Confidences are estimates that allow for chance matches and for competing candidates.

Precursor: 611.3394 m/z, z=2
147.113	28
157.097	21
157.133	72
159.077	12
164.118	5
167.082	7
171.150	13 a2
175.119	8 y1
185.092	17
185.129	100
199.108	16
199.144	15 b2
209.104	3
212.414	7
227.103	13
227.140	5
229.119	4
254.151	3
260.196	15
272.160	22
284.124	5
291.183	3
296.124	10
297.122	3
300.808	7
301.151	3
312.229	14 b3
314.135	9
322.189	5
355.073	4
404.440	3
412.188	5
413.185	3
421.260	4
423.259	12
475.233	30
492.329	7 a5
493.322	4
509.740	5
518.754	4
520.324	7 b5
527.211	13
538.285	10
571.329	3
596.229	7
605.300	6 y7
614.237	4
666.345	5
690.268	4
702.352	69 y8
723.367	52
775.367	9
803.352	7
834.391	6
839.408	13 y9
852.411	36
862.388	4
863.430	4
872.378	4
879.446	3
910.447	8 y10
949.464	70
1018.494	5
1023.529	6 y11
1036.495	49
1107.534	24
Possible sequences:
1. VVLAHPGGGSTAR, 99%
Mods: none
Theoretical neutral mass: 1220.6626 Da
Intensity explained: 17%
Bond coverage: 6 of 12
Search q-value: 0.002
Protein: Dolichyl-diphosphooligosaccharide--protein glycosyltransferase subunit 1 (Rpn1, P07153)
Neutral mass: 1220.664 Da
Cleavage: one end was not made by the enzyme
Order not fixed by the main ion series: G7-A12

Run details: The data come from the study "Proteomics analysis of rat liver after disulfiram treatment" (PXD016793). The biological material was derived from Rattus norvegicus. Sample conditions: strain: Sprague-Dawley; material: liver; treatment: none (standard diet alone); dose: 0 mg/kg body weight; medium: standard diet; time: 12 weeks. Digestion: trypsin. Mass spectrometer: Q Exactive. Fragmentation method: HCD.